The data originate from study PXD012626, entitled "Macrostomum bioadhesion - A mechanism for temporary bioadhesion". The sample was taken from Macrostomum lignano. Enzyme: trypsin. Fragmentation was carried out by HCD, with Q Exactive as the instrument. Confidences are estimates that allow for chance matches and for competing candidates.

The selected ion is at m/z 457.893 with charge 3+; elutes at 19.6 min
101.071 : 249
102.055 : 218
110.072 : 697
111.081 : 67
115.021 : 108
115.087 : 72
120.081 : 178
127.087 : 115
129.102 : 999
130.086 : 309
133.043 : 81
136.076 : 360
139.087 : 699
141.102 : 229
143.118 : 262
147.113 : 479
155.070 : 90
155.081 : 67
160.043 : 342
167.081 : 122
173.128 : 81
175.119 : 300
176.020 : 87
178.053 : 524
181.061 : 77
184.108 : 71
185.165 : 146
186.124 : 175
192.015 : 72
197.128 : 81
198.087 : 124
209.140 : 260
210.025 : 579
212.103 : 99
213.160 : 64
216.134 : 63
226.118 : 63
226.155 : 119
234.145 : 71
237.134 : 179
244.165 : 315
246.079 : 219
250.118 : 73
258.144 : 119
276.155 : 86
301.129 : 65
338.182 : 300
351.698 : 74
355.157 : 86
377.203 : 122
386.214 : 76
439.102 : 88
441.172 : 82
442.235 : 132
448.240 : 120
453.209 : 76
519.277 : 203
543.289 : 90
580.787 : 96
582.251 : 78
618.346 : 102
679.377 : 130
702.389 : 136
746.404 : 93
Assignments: 101.071: Q immonium | 102.055: E immonium | 110.072: H immonium | 129.102: y1-H2O | 130.086: y1-NH3 | 136.076: Y immonium | 147.113: y1 | 184.108: a2 | 212.103: b2 | 258.144: y2-H2O | 276.155: y2 | 377.203: y3 | 442.235: y8^2 | 448.240: y4 | 519.277: y5 | 580.787: y10^2 | 618.346: y6 | 746.404: y7
Shortlist:
#1 [Carbamidomethyl]-GPNYHQVAATEK, medium